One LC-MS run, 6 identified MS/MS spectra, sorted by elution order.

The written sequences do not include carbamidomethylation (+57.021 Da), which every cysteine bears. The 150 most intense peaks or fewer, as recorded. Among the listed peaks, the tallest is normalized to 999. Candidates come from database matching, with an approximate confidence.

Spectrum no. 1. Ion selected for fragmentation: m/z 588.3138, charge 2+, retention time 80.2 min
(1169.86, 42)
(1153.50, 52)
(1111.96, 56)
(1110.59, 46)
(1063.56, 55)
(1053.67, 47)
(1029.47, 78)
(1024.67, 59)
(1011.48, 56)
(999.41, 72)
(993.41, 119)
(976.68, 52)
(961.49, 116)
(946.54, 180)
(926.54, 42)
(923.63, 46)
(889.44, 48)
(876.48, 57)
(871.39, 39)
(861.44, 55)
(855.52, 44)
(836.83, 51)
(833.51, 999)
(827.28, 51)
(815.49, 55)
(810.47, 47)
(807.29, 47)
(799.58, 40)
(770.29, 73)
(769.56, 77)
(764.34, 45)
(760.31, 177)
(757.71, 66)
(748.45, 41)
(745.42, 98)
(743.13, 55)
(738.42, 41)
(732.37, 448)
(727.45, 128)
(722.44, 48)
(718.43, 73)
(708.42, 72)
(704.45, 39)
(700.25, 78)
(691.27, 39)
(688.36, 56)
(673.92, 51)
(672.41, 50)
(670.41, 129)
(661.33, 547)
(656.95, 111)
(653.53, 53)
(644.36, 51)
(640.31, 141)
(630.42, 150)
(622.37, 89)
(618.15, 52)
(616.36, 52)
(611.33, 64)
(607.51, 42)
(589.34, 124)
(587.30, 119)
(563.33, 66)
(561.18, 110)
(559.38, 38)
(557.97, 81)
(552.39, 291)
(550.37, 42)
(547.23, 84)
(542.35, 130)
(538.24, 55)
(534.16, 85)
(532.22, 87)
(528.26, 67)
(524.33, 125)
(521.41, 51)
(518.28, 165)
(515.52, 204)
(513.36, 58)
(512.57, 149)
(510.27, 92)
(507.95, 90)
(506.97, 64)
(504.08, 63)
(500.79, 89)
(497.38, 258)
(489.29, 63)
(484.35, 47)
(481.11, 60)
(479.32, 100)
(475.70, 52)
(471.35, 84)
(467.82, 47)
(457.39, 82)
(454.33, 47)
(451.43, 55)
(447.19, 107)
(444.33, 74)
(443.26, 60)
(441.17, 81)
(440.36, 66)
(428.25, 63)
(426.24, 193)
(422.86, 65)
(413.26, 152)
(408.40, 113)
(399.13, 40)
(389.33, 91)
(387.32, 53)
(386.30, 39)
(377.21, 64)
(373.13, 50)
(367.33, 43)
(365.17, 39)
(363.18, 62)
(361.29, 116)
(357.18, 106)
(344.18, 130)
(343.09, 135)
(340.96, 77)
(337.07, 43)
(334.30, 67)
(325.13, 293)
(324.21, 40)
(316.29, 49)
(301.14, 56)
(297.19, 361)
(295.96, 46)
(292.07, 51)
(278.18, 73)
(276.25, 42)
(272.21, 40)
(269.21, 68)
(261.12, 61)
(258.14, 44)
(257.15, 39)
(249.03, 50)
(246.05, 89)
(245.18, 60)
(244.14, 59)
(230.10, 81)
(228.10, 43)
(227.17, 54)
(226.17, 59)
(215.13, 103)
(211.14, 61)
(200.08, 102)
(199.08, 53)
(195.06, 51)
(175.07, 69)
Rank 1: AGTLTAE(me)ELEK, fairly high / AGTLTAEE(me)LEK, very low
Fragment annotation, assuming the first: 230.10 = b_3, 258.14 = y_2-H2O, 276.25 = y_2, 325.13 = b_4-H2O, 343.09 = b_4, 389.33 = y_3, 426.24 = b_5-H2O, 444.33 = b_5, 518.28 = y_4, 524.33 = y_9++, 640.31 = b_7-H2O, 644.36 = y_5-NH3, 661.33 = y_5, 732.37 = y_6, 833.51 = y_7, 946.54 = y_8, 1011.48 = b_10-H2O

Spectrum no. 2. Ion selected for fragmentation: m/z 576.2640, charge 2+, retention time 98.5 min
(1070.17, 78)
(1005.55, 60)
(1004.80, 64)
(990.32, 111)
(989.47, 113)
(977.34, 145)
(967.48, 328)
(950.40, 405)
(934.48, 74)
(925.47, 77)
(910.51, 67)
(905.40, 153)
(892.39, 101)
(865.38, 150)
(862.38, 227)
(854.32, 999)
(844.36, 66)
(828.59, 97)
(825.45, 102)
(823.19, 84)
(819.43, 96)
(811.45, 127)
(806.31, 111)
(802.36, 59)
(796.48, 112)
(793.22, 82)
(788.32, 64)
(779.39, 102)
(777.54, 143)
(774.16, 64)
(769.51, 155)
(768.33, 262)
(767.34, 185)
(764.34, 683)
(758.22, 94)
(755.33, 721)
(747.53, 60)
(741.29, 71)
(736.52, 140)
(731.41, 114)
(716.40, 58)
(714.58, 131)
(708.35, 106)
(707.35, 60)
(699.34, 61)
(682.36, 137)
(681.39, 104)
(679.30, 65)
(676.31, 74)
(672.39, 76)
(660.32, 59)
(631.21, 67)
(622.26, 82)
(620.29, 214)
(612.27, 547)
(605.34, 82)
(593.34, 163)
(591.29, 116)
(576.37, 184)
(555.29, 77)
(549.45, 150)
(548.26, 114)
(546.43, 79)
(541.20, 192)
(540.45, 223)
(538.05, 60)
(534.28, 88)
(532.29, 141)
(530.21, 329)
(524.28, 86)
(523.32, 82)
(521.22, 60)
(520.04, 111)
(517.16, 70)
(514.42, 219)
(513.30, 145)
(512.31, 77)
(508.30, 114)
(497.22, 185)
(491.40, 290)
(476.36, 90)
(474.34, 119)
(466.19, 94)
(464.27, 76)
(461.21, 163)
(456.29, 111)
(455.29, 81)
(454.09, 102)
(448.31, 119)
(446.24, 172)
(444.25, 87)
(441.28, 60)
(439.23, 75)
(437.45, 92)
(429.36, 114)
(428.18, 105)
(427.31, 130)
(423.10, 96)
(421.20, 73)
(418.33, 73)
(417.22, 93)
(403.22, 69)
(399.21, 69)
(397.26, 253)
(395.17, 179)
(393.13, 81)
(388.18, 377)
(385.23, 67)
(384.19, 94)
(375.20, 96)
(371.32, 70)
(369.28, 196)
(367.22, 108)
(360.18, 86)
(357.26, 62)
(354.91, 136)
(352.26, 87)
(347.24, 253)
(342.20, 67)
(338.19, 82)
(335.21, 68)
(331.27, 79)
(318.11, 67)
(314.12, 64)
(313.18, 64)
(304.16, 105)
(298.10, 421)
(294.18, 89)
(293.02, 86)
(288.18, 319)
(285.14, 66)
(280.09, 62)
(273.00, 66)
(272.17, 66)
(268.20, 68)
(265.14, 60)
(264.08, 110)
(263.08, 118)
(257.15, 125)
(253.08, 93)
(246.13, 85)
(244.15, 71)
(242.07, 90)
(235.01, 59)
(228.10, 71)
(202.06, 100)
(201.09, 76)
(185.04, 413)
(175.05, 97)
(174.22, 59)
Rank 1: NSWGSSWGE(me)K, fairly high
Fragment annotation: 185.04 = b_2-NH3, 202.06 = b_2, 272.17 = y_2-H2O, 347.24 = y_3, 360.18 = a_3, 388.18 = b_3, 417.22 = a_4, 532.29 = b_5, 620.29 = y_5, 707.35 = y_6, 764.34 = y_7, 788.32 = b_7-NH3, 844.36 = b_8-H2O, 862.38 = b_8, 950.40 = y_8, 1005.55 = b_9

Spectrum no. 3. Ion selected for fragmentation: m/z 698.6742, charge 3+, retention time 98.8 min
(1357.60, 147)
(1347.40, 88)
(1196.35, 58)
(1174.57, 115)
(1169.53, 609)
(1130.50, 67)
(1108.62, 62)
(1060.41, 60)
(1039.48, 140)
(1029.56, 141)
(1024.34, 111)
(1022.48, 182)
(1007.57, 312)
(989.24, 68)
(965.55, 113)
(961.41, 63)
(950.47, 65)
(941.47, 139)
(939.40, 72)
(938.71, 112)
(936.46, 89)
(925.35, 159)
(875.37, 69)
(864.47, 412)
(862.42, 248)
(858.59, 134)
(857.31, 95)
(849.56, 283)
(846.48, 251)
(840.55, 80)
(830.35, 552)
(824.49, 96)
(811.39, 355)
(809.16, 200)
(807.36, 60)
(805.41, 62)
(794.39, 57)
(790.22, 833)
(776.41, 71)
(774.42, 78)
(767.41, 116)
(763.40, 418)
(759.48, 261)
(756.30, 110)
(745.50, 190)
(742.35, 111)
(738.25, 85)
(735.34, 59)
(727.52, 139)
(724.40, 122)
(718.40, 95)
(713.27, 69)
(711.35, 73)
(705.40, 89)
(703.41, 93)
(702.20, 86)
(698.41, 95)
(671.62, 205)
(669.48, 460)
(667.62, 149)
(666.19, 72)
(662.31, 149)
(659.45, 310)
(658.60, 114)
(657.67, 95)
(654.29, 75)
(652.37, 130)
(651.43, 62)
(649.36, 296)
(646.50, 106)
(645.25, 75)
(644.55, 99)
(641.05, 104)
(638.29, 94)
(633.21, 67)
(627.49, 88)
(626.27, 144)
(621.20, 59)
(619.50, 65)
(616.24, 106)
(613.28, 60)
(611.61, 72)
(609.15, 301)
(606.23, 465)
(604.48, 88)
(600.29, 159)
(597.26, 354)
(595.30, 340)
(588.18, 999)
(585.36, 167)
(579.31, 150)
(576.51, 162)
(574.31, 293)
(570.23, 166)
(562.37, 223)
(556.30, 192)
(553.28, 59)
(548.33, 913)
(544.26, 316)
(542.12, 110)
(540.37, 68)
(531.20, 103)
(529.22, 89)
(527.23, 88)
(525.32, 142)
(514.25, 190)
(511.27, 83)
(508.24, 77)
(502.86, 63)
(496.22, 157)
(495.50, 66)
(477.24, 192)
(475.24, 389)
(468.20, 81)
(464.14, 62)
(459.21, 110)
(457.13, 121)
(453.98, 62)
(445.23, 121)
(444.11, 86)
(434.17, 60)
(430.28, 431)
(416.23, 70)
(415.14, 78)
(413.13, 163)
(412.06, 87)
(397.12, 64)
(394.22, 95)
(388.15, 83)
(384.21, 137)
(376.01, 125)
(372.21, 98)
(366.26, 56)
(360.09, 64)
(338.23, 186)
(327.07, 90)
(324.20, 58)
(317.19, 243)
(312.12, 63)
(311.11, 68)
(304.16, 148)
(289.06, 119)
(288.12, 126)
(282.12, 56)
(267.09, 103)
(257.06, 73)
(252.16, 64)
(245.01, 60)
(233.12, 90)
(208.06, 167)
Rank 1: SGACVVLSTPGHNSESYLGR at M+3, fairly high / SGACVVLSTPGHN(deam)SESYLGR at M+2, very low
Fragment annotation, assuming the first: 376.01 = b_4, 475.24 = b_5, 508.24 = y_4, 556.30 = b_6-H2O, 574.31 = b_6, 595.30 = y_5, 609.15 = y_11++, 641.05 = b_13++, 659.45 = y_12++, 724.40 = y_6, 759.48 = y_14++, 774.42 = b_8, 794.39 = y_7-NH3, 809.16 = y_15++, 811.39 = y_7, 858.59 = y_16++, 875.37 = b_9, 925.35 = y_8, 938.71 = y_17++, 1029.56 = b_11

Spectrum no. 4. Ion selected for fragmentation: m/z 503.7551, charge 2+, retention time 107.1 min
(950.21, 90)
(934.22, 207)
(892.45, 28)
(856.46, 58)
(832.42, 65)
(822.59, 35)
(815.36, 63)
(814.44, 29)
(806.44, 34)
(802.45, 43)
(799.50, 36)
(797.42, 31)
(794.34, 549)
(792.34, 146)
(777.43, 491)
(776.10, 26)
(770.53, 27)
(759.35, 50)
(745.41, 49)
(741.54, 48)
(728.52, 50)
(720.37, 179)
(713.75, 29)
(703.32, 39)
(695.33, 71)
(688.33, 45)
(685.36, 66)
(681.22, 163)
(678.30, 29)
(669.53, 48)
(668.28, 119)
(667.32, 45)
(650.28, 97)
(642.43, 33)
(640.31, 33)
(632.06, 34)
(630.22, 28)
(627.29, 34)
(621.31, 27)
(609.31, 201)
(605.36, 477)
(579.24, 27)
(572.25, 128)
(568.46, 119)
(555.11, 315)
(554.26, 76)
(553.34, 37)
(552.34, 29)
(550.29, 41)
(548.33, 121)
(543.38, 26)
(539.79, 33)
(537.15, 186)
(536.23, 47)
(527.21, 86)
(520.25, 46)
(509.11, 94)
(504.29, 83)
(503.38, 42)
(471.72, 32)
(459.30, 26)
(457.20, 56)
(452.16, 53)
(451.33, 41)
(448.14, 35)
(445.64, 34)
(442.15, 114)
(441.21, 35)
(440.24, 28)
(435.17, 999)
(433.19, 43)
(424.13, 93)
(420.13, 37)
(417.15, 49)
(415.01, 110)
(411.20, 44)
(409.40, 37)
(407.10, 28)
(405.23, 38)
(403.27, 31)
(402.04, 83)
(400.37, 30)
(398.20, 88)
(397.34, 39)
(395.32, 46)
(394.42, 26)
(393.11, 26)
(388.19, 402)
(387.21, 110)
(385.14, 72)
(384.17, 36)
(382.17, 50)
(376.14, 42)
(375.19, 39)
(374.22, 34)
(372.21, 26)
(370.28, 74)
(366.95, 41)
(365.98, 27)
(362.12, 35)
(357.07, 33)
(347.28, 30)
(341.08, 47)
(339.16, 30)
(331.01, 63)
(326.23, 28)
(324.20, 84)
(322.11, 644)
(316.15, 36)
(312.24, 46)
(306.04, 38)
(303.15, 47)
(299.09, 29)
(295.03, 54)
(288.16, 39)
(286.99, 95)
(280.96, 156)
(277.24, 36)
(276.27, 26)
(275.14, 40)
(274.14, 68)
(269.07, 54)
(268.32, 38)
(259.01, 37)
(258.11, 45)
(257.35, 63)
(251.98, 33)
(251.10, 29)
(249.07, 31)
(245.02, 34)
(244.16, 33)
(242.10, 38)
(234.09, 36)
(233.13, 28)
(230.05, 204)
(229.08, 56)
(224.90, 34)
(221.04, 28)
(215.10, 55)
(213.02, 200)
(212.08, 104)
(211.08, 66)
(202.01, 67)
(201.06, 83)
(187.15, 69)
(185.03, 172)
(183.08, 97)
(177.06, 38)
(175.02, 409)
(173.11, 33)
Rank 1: DNGN(deam)GLLFR, high
Fragment annotation: 175.02 = y_1, 212.08 = b_2-H2O, 213.02 = b_2-NH3, 230.05 = b_2, 269.07 = b_3-H2O, 286.99 = b_3, 322.11 = y_2, 402.04 = b_4, 435.17 = y_3, 442.15 = b_5-NH3, 548.33 = y_4, 572.25 = b_6, 605.36 = y_5, 667.32 = b_7-H2O, 668.28 = b_7-NH3, 685.36 = b_7, 720.37 = y_6, 777.43 = y_7, 815.36 = b_8-NH3, 832.42 = b_8

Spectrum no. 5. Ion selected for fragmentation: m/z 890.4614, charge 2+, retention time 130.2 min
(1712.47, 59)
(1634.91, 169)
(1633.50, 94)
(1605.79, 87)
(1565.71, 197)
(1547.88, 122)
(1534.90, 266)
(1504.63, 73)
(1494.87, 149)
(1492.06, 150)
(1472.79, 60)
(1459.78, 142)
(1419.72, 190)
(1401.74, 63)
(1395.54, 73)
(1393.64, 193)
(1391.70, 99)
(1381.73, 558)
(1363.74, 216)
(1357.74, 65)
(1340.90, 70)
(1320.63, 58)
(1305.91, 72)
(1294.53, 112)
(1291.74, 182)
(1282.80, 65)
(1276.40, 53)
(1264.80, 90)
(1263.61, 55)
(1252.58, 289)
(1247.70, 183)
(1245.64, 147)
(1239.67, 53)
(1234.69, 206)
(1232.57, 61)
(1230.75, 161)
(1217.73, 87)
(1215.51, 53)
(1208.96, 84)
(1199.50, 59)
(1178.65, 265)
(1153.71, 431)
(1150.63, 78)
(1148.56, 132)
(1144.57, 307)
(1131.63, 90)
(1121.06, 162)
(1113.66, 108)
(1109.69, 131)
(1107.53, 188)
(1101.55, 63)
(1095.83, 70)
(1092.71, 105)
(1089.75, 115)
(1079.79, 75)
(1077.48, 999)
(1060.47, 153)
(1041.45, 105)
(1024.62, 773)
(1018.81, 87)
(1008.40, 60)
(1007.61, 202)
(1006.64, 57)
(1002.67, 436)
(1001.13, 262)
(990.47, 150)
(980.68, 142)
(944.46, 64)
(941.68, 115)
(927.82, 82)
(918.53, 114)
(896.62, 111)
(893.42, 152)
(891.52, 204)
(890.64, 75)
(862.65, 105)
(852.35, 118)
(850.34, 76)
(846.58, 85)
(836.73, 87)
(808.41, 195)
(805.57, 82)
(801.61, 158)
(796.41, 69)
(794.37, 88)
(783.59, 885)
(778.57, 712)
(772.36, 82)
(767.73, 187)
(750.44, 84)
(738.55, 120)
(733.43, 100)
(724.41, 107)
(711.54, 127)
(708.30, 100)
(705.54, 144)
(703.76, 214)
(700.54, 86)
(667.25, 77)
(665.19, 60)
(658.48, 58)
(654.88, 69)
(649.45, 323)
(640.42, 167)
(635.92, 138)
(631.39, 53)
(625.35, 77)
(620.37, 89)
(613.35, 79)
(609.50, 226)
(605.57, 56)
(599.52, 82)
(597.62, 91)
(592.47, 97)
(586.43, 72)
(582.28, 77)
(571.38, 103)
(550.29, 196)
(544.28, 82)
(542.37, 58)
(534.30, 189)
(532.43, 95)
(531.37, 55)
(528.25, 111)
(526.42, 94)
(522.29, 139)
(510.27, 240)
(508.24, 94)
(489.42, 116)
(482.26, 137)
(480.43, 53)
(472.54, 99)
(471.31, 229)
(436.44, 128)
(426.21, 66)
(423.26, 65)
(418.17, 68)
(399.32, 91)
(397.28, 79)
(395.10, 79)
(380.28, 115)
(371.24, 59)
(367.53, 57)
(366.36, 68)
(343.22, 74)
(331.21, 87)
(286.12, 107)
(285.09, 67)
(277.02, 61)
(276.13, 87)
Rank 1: TIALEVEPSDTIENVK with a sodium ion in place of a proton (+21.982 Da) (unlocalised), fairly high
Fragment annotation: 286.12 = b_3, 343.22 = y_3-NH3, 371.24 = a_4, 399.32 = b_4, 471.31 = y_4-H2O, 489.42 = y_4, 522.29 = a_5, 532.43 = b_5-H2O, 550.29 = b_5, 631.39 = b_6-H2O, 649.45 = b_6, 750.44 = a_7, 778.57 = b_7, 783.59 = y_14++, 944.46 = b_9-H2O, 1002.67 = y_9, 1077.48 = b_10, 1113.66 = y_10-H2O, 1131.63 = y_10, 1150.63 = a_11, 1178.65 = b_11, 1230.75 = y_11, 1291.74 = b_12, 1363.74 = y_12-H2O, 1381.73 = y_12, 1494.87 = y_13, 1534.90 = b_14, 1547.88 = y_14-H2O, 1565.71 = y_14

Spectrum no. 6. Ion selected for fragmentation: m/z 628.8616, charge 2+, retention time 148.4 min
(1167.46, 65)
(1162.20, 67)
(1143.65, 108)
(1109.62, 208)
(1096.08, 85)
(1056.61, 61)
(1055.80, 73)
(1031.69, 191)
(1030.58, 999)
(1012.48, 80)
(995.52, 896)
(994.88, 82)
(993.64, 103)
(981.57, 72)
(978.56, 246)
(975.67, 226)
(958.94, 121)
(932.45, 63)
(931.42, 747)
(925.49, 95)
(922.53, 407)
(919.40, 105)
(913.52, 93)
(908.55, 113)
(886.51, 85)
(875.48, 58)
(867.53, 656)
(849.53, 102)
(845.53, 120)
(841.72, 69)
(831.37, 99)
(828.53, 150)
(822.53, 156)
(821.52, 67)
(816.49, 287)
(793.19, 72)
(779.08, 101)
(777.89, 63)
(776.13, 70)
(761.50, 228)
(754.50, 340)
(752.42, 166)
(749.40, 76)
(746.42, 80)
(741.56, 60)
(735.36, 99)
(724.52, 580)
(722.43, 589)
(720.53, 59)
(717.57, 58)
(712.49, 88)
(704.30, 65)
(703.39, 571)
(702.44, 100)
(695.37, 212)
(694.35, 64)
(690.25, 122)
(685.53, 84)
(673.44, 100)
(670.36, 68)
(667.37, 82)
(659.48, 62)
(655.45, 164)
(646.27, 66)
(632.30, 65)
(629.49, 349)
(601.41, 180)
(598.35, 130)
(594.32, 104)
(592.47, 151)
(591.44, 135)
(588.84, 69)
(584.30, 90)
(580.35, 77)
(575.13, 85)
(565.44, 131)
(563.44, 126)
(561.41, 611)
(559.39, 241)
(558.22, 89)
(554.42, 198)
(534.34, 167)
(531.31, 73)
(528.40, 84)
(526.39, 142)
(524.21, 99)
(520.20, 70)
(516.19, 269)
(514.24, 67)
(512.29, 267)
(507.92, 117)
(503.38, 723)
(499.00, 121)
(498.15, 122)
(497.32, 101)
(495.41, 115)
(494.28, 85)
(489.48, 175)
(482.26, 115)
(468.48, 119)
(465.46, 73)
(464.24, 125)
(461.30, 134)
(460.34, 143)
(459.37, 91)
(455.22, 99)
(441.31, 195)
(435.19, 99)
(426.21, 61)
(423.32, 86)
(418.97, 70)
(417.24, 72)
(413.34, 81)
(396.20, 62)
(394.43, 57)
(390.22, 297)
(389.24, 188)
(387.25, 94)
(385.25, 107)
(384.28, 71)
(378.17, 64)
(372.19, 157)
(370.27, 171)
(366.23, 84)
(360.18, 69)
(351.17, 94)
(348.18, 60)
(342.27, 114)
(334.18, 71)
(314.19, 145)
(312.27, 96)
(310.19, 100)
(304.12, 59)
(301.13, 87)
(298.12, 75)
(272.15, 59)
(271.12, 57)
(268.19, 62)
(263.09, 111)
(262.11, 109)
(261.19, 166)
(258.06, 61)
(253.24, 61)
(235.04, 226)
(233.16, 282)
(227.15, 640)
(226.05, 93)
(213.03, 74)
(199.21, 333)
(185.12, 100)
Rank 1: LLVDLAQ(deam)LQDK, high
Fragment annotation: 199.21 = a_2, 227.15 = b_2, 372.19 = y_3-H2O, 390.22 = y_3, 413.34 = a_4, 423.32 = b_4-H2O, 441.31 = b_4, 503.38 = y_4, 554.42 = b_5, 632.30 = y_5, 703.39 = y_6, 704.30 = y_6 isotope, 754.50 = b_7, 816.49 = y_7, 849.53 = b_8-H2O, 867.53 = b_8, 913.52 = y_8-H2O, 931.42 = y_8, 932.45 = y_8 isotope, 978.56 = b_9-NH3, 995.52 = b_9, 1012.48 = y_9-H2O, 1030.58 = y_9, 1031.69 = y_9 isotope, 1143.65 = y_10

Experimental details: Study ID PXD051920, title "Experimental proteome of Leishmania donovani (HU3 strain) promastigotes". The sample material stems from Leishmania donovani. Deep proteome profiling of Leishmania donovani HU3 promastigotes used for proteogenomic re-annotation of the genome, including new protein-coding genes, N-terminal extensions and post-translational modifications. A single cultured sample was digested by different procedures (S-Trap or in-gel, trypsin or chymotrypsin) and analysed by LC-MS/MS; there are no experimental groups. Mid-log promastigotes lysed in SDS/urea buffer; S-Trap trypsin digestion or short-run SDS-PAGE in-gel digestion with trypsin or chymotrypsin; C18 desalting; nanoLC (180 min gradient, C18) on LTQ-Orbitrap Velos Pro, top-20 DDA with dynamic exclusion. Experimental condition: strain: HU3; material: promastigote cells; time: mid-logarithmic growth phase; medium: RPMI with 10% fetal bovine serum and hemin. The proteins underwent trypsin digestion. For these measurements the instrument was LTQ Orbitrap Velos. Expect fragment mass errors of up to 0.5 m/z.